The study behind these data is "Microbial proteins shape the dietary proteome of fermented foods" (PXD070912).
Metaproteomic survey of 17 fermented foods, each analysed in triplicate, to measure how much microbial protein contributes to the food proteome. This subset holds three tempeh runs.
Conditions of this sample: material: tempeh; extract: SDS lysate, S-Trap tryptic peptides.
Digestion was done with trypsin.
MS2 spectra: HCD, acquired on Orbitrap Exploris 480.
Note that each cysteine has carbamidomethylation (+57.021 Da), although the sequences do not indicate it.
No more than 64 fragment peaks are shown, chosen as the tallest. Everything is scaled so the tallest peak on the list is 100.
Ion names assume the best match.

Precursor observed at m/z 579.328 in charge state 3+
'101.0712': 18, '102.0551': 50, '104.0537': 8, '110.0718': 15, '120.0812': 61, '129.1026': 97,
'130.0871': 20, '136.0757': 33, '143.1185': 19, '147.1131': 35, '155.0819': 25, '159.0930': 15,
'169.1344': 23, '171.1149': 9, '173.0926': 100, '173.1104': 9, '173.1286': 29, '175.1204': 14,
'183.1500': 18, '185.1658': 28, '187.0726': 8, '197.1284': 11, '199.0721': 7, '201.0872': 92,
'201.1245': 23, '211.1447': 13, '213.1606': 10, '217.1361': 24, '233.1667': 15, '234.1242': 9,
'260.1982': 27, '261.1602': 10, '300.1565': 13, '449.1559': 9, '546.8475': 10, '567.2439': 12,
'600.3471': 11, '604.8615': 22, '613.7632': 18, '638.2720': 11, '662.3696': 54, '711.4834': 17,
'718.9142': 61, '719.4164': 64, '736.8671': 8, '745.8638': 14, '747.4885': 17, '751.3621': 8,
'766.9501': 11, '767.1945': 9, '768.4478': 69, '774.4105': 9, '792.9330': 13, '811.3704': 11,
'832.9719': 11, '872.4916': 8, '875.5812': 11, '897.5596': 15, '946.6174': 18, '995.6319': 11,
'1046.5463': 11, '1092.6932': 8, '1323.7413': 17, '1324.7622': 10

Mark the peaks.
m/z 147.1131: y(1)
m/z 260.1982: y(2)
m/z 747.4885: y(6)
m/z 875.5812: y(7)
m/z 946.6174: y(8)
m/z 604.8615: y(10) 2+
m/z 1323.7413: y(11)
m/z 662.3696: y(11) 2+
m/z 718.9142: y(12) 2+
m/z 768.4478: y(13) 2+
m/z 832.9719: y(14) 2+
m/z 201.0872: b(2)
m/z 300.1565: b(3)
m/z 129.1026: y(1)-H2O
m/z 130.0871: y(1)-NH3
m/z 173.0926: a(2)
m/z 185.1658: internal VI-CO
m/z 213.1606: internal VI
m/z 102.0551: E immonium
m/z 120.0812: F immonium
m/z 719.4164: y(12) 2+ isotope

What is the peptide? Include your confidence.
AEVIDDFAKFNLLLK
Reliability: near certain
Could also be: none

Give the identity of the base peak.
m/z: 173.0926 | Ion: a(2) | Description: the first 2 residues (AE), charge 1+, minus CO